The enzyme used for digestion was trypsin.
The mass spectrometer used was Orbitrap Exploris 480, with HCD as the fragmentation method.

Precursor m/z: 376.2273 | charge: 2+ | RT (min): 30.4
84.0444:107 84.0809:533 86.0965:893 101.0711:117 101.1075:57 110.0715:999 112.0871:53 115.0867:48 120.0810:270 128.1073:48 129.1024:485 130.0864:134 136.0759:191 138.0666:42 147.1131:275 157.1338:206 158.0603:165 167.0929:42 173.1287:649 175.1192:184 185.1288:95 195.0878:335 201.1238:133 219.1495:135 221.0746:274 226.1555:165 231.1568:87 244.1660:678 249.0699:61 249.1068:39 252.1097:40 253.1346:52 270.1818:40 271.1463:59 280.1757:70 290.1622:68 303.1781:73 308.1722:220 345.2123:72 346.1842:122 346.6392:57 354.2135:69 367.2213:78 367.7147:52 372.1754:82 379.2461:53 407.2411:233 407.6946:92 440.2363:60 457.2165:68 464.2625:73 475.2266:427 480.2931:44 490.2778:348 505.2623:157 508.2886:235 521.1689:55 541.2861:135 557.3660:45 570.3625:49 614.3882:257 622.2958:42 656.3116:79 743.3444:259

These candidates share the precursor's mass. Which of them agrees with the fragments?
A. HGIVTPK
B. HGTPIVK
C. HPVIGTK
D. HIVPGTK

A

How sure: 99%
Peak labels:
- imm K-17, 84.0809
- imm L/I, 86.0965
- imm K, 101.1075
- imm H, 110.0715
- y1-18, 129.1024
- y1-17, 130.0864
- y1, 147.1131
- a2, 167.0929
- int(VT-28), 173.1287
- b2, 195.0878
- int(VT), 201.1238
- y2-18, 226.1555
- y2, 244.1660
- y5-18(2+), 270.1818
- a3, 280.1757
- b3-18, 290.1622
- b6(2+), 303.1781
- b3, 308.1722
- y3, 345.2123
- p-18(2+), 367.2213
- p-17(2+), 367.7147
- a4, 379.2461
- b4, 407.2411
- a5, 480.2931
- b5-18, 490.2778
- b5, 508.2886
- y5, 557.3660
- y6, 614.3882